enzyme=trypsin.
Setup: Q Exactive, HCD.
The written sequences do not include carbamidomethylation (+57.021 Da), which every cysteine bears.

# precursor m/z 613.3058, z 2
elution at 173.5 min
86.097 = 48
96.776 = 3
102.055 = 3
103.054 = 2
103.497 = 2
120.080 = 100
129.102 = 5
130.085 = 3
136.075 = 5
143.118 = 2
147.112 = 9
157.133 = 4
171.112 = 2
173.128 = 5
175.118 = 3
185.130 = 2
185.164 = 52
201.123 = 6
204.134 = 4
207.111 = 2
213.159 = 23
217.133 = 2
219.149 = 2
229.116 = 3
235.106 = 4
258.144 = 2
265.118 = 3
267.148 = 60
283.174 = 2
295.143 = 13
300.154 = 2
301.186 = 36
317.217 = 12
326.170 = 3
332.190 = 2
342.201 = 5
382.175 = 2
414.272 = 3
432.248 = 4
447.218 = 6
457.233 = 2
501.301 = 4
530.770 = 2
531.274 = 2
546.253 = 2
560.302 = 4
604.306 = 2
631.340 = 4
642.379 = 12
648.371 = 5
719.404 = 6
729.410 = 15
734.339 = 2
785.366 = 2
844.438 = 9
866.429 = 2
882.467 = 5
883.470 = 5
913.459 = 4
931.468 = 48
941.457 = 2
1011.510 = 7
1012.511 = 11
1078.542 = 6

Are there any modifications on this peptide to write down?
None to report.

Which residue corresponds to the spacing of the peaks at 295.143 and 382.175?
The gap is 87.032, which matches serine (S), residue mass 87.032.

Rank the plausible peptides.
1) FFSDSPLDGLK | 99%

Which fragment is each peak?
86.097 imm(L/I); 120.080 imm(F); 129.102 y1-H2O; 130.085 y1-NH3; 143.118 internal GL-CO; 147.112 y1; 171.112 internal GL; 201.123 internal LD-CO; 207.111 internal FS-CO; 229.116 internal LD; 235.106 internal FS; 267.148 a2; 295.143 b2; 317.217 y3; 326.170 internal PLD; 382.175 b3; 432.248 y4; 457.233 y9-H2O++; 530.770 y10-H2O++; 531.274 y10-H2O++ iso1; 604.306 precursor-H2O++; 642.379 y6; 729.410 y7; 844.438 y8; 913.459 y9-H2O; 931.468 y9; 1078.542 y10

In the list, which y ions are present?
y1, y3, y4, y6, y7, y8, y9 and y10.